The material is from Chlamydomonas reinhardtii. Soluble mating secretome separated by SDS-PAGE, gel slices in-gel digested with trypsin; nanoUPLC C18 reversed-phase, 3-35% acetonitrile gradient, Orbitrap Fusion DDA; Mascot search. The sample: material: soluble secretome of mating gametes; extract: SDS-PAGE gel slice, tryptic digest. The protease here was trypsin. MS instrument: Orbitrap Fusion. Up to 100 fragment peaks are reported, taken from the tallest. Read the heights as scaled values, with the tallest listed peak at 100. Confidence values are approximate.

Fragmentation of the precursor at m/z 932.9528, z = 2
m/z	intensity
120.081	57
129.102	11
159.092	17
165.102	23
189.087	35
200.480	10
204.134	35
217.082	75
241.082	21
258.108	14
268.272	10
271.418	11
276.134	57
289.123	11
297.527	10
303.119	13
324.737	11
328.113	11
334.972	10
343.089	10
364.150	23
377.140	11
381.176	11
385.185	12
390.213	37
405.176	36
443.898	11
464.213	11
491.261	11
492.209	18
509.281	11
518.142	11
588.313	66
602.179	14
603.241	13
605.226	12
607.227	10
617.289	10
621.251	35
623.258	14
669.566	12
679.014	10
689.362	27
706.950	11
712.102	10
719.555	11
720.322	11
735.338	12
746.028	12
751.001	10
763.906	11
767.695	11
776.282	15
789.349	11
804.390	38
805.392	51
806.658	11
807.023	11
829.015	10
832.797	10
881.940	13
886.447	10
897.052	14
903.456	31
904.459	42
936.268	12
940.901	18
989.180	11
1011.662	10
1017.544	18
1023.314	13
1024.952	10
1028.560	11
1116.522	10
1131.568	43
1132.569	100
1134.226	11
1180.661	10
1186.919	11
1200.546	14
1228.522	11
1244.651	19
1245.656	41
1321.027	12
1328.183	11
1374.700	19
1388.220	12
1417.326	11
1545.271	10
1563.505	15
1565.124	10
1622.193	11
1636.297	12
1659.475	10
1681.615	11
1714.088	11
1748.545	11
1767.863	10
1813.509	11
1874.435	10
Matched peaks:
204.134	y2 +GK
390.213	y3 +W
491.261	y4 +T
588.313	y5 +P
689.362	y6 +T
804.390	y7 +D
903.456	y8 +V
1131.568	y10 +DL
1244.651	y11 +I
217.082	b2 +SE
364.150	b3 +F
492.209	b4 +Q
621.251	b5 +E
129.102	y1-H2O
603.241	b5-H2O
189.087	a2
464.213	a4
385.185	int(PTW)
405.176	int(EFQ)
120.081	imm. F
159.092	imm. W
Interpretation: SEFQEIDLVDTPTWGK
Probability: 99%
Molecular formula: C84H125N19O29
Calculated mass: 1863.8891 Da
Precursor mass error: +1.1 ppm
Matched intensity: 36%
Bonds covered: 12 of 15
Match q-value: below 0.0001
Measured neutral mass: 1863.891 Da
Order not shown by the fragments: S1-E2, D7-L8, G15-K16